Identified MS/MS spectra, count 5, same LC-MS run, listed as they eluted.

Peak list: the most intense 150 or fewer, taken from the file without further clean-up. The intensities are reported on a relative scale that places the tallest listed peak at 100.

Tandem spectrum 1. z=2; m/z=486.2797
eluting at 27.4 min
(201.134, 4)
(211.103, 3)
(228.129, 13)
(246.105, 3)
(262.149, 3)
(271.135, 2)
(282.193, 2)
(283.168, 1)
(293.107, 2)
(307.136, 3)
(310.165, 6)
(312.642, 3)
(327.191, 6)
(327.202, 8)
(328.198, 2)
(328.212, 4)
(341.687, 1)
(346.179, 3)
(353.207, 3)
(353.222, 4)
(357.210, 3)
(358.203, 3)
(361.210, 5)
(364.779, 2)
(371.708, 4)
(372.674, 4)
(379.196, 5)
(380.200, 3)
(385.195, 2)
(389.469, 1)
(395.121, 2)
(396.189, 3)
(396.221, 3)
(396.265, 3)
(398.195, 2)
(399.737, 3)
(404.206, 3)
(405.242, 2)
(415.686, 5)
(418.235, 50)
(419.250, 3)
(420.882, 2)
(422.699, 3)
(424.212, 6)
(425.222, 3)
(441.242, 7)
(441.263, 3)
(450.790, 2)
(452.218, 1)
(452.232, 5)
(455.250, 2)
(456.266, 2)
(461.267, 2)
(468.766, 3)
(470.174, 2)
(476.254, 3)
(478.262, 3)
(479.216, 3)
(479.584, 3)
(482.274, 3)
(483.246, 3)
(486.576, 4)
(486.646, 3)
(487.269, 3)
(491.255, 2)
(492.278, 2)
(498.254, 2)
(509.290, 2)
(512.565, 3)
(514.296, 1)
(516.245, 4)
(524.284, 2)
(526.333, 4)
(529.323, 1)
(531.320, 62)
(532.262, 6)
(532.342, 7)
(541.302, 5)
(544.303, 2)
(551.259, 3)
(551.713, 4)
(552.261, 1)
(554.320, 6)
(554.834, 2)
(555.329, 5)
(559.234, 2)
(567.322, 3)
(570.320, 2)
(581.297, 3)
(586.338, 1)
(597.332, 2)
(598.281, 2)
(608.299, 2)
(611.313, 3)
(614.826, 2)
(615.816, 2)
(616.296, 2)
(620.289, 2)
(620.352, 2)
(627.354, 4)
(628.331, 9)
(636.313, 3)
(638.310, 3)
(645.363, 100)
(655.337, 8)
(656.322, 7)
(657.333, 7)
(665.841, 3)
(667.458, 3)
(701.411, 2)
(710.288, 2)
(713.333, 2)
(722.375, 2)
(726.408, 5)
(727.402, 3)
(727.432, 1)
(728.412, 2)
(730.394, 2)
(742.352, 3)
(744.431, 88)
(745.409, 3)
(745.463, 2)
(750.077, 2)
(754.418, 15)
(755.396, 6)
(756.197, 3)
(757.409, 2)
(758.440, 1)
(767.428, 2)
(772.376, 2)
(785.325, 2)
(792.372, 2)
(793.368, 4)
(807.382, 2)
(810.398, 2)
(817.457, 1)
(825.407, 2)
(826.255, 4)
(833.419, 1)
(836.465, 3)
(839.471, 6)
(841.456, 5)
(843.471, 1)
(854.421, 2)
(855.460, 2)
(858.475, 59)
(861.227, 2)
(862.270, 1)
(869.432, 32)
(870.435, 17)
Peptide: INVNLGVSR, confident, 99%
Labelled peaks: 211.103 b2-17, 228.129 b2, 262.149 y2, 327.202 b3, 357.210 int LGVS, 418.235 y4, 424.212 b4-17, 441.242 b4, 514.296 y5-17, 526.333 a5, 531.320 y5, 554.320 b5, 627.354 y6-18, 628.331 y6-17, 645.363 y6, 727.402 y7-17, 744.431 y7, 858.475 y8

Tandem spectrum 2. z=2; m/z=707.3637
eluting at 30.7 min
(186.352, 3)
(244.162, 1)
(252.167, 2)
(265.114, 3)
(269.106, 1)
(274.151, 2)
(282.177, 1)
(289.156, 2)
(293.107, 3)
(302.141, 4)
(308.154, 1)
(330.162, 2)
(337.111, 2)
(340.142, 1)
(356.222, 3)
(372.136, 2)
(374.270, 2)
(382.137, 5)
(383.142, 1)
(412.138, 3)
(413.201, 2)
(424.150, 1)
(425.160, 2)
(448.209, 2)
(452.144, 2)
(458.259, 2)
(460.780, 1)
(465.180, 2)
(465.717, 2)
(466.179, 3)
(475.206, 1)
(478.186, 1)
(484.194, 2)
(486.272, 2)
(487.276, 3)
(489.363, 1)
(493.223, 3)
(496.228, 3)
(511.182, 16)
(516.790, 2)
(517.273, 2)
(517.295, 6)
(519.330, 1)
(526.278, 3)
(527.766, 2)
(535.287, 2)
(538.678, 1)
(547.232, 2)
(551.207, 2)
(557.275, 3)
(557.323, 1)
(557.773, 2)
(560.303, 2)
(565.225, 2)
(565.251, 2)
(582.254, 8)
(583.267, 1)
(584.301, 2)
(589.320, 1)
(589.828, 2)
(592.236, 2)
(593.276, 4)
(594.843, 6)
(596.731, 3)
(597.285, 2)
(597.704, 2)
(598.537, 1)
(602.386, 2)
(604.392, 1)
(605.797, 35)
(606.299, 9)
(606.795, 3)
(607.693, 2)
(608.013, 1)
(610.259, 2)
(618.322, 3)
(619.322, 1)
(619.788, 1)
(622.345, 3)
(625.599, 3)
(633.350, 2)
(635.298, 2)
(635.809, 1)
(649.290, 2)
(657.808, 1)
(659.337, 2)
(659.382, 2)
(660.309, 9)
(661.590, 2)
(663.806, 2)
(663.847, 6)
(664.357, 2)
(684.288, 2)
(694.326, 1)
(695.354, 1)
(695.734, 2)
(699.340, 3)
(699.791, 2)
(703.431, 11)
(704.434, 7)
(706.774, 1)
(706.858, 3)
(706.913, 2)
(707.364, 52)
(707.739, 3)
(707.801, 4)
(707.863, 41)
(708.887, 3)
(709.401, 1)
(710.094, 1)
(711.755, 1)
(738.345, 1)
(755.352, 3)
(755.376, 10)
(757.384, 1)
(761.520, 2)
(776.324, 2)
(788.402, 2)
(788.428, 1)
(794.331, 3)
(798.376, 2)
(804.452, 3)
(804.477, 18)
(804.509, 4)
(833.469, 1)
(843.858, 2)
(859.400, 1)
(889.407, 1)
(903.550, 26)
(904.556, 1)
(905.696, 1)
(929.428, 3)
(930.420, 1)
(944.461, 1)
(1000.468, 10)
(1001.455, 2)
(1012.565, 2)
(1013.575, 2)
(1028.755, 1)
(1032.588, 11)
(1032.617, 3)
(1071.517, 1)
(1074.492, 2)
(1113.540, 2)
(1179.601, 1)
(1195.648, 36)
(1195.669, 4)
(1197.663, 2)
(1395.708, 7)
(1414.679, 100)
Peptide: SMYEVTTLDKVK, confident, 99%
Labelled peaks: 330.162 int EVT, 374.270 y3, 382.137 b3, 383.142 b3 M+1, 424.150 int MYE, 458.259 int TLDK, 493.223 int YEVT, 511.182 b4, 516.790 y9^2, 582.254 a5, 589.320 y10-18^2, 589.828 y10-17^2, 592.236 b5-18, 602.386 y5, 610.259 b5, 663.847 y11^2, 703.431 y6, 704.434 y6 M+1, 707.364 parent^2, 707.863 parent^2 M+1, 794.331 b7-18, 804.477 y7, 903.550 y8, 904.556 y8 M+1, 1032.588 y9, 1195.648 y10

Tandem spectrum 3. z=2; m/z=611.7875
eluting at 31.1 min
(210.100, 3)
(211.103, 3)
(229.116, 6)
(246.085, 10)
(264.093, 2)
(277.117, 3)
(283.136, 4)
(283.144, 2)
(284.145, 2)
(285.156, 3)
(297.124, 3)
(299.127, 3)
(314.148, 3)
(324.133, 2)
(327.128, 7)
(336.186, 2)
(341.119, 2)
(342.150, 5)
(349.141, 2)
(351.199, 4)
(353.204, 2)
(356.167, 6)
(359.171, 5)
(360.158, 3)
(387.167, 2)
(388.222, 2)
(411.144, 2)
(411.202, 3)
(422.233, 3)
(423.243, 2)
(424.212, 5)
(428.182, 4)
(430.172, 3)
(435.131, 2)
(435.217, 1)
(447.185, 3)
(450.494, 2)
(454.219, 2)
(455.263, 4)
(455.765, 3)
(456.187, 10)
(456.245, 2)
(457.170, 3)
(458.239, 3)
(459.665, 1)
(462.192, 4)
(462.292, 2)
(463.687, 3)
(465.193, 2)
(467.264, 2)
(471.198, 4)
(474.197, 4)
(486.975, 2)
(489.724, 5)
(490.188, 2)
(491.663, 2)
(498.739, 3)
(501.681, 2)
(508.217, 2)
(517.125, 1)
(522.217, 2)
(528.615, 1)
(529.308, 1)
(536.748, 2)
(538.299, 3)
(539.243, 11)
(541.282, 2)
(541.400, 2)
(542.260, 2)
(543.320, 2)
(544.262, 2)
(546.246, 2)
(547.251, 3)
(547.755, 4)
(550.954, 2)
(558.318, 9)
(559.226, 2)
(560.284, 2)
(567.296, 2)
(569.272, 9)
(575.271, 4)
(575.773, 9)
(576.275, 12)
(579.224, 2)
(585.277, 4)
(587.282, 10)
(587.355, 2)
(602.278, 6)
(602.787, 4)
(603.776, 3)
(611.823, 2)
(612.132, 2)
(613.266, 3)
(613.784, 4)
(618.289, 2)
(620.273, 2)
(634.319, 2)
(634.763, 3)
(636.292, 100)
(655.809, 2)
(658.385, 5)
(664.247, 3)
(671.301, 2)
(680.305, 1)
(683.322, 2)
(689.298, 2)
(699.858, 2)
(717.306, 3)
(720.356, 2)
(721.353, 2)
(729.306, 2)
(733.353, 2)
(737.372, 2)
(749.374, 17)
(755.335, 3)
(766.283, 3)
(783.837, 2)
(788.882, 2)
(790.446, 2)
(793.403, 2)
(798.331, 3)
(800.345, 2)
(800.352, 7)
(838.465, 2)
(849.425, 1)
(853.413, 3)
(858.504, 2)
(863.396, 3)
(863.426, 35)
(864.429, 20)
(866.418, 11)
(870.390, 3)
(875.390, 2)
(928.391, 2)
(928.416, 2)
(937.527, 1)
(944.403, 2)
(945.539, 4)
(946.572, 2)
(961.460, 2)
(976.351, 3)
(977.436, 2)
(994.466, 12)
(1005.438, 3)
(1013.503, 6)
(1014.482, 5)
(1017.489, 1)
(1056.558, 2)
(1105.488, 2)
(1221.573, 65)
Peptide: DLMNIPDNYK, confident, 99%
Labelled peaks: 229.116 b2, 327.128 int PDN, 342.150 b3-18, 359.171 int LMN, 360.158 b3, 424.212 y3, 456.187 b4-18, 457.170 b4-17, 474.197 b4, 490.188 int PDNY, 522.217 y4-17, 539.243 y4, 569.272 b5-18, 587.282 b5, 602.787 parent-18^2, 618.289 y5-18, 636.292 y5, 749.374 y6, 863.426 y7, 864.429 y7 M+1, 977.436 y8-17, 994.466 y8

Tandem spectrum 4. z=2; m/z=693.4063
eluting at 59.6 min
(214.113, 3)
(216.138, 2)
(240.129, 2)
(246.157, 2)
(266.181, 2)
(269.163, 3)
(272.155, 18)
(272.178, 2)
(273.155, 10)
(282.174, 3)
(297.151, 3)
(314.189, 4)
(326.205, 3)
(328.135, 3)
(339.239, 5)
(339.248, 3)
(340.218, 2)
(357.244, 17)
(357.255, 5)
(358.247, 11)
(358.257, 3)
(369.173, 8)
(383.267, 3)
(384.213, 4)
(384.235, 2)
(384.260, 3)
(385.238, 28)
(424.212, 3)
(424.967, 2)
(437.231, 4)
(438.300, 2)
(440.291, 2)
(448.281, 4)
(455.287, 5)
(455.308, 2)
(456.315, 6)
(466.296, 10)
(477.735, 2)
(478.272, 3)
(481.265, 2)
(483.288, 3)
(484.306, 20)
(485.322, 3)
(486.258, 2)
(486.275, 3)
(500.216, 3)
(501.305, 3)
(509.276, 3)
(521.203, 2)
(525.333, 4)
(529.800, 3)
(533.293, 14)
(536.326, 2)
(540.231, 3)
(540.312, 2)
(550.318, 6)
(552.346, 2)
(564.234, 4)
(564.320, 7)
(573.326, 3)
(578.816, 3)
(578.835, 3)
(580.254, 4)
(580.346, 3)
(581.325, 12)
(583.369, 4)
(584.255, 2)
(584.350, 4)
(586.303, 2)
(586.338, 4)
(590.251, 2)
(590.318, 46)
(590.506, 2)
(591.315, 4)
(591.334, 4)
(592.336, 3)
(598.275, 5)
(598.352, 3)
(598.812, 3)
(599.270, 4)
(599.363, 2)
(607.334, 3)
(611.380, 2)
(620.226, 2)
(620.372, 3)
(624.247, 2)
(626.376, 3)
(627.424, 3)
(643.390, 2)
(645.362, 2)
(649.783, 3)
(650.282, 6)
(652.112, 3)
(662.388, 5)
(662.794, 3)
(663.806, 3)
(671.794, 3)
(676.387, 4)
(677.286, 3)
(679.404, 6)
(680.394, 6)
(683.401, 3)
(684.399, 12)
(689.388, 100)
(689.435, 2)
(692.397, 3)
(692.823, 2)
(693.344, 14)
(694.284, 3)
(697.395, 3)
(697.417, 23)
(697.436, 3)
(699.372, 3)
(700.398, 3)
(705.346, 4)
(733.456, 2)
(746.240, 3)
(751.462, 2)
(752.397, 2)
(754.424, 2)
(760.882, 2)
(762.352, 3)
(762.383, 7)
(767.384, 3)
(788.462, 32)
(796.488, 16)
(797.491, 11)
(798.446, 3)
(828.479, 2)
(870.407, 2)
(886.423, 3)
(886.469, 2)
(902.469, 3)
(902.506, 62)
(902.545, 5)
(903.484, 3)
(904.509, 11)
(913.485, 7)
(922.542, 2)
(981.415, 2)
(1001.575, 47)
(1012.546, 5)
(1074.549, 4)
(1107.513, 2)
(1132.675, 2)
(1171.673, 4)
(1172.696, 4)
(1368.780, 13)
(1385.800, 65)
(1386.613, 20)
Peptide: TLGIVNVVGSSIAR, fairly confident, 90%
Labelled peaks: 246.157 y2, 272.155 b3, 385.238 b4, 456.315 a5, 466.296 b5-18, 484.306 b5, 533.293 y5, 580.346 b6-18, 581.325 b6-17, 586.338 y12^2, 590.318 y6, 598.352 b6, 679.404 b7-18, 680.394 b7-17, 684.399 parent-18^2, 689.388 y7, 697.417 b7, 788.462 y8, 796.488 b8, 797.491 b8 M+1, 902.506 y9, 922.542 b10-18, 1001.575 y10, 1171.673 y12, 1385.800 parent

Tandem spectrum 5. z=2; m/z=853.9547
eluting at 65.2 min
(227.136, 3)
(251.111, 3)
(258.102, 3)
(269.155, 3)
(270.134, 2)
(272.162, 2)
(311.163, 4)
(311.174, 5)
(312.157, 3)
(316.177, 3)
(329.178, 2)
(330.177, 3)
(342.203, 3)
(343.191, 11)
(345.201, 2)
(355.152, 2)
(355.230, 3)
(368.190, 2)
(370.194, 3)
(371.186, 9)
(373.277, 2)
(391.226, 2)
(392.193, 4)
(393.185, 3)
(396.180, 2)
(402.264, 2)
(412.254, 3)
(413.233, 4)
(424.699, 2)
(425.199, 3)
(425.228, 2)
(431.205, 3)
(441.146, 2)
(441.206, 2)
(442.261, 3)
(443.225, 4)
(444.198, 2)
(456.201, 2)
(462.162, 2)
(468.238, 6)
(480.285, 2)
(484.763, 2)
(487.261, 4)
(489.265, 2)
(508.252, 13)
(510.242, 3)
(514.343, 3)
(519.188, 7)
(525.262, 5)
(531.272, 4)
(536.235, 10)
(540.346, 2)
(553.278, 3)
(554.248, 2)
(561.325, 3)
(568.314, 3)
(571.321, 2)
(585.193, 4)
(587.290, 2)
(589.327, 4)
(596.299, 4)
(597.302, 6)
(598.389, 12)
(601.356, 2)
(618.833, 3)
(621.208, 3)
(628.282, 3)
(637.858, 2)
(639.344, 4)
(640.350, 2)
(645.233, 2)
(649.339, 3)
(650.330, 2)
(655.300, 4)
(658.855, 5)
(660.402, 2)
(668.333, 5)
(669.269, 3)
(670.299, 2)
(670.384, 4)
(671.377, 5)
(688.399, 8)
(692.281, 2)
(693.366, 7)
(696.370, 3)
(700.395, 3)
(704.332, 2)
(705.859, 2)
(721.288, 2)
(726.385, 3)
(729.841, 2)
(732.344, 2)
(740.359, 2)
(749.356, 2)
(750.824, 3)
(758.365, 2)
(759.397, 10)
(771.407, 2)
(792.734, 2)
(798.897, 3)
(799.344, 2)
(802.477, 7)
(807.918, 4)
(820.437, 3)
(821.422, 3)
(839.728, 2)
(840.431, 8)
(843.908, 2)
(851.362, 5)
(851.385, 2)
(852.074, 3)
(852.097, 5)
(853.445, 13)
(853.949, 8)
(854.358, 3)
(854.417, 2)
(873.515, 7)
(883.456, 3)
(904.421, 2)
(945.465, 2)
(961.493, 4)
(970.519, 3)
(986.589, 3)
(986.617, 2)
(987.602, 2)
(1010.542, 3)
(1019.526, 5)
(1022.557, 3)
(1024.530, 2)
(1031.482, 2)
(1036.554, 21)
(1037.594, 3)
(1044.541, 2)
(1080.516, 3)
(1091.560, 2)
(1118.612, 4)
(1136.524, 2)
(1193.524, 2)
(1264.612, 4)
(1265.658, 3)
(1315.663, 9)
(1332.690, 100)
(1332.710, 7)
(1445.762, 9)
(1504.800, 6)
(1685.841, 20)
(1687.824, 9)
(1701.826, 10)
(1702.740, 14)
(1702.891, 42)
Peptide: NTILFVGYQAIGTPGR, fairly confident, 90%
Labelled peaks: 311.174 b3-18, 312.157 b3-17, 329.178 b3, 442.261 b4, 487.261 y5, 571.321 b5-18, 589.327 b5, 660.402 a6, 670.384 b6-18, 671.377 y7, 688.399 b6, 945.465 y9-17, 1019.526 y10, 1036.554 b9, 1118.612 y11, 1265.658 y12

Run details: Digestion: trypsin.